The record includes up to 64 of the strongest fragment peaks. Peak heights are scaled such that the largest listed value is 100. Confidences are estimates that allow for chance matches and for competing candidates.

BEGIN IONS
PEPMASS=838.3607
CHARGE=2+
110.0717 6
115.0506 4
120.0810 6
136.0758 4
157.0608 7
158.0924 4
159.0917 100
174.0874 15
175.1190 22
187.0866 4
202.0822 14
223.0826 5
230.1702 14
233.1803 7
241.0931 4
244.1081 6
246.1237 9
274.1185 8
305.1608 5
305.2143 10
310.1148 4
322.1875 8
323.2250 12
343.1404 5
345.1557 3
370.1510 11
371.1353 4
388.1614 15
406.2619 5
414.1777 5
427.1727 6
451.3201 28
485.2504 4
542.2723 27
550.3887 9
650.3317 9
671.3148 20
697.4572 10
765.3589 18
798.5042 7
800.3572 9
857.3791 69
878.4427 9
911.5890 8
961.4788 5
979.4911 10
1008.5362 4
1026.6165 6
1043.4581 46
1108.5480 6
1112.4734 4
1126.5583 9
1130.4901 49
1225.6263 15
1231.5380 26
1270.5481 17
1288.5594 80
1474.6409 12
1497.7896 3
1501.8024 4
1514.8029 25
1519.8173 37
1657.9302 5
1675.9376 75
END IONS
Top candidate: NSWGTSWGEEGYFR
Probability correct: 99%
Competing matches: none close
PTMs: none
Monoisotopic mass: 1674.7063 Da
Share of listed intensity explained: 61%
Bond coverage: 12 of 13
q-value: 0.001
Protein: Dipeptidyl peptidase 1 (CTSC, A0A9F5MSA1)
Observed mass: 1674.707 Da
Residues the ladder does not order: N1-S2
Marked peaks: 159.0917: imm(W) | 1288.5594: y11 | 857.3791: y7 | 1130.4901: y9 | 1043.4581: y8 | 542.2723: y4 | 1231.5380: y10 | 175.1190: y1 | 671.3148: y5 | 1270.5481: y11-H2O | 388.1614: b3 | 174.0874: a2 | 202.0822: b2 | 1474.6409: y12 | 370.1510: b3-H2O | 800.3572: y6 | 246.1237: int(SW-CO) | 274.1185: int(SW) | 322.1875: y2 | 244.1081: int(WG) | 120.0810: imm(F) | 427.1727: b4-H2O | 305.1608: y2-NH3 | 136.0758: imm(Y) | 371.1353: b3-NH3 | 158.0924: y1-NH3 | 1112.4734: y9-H2O | 485.2504: y3 | 345.1557: int(WGT)

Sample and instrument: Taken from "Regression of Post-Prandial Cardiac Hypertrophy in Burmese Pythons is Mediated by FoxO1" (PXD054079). The sample material stems from Python bivittatus. Peptides were produced with trypsin as the protease. The instrument was Q Exactive HF-X. Fragments with a clear isotope pattern were recalculated as singly charged ions.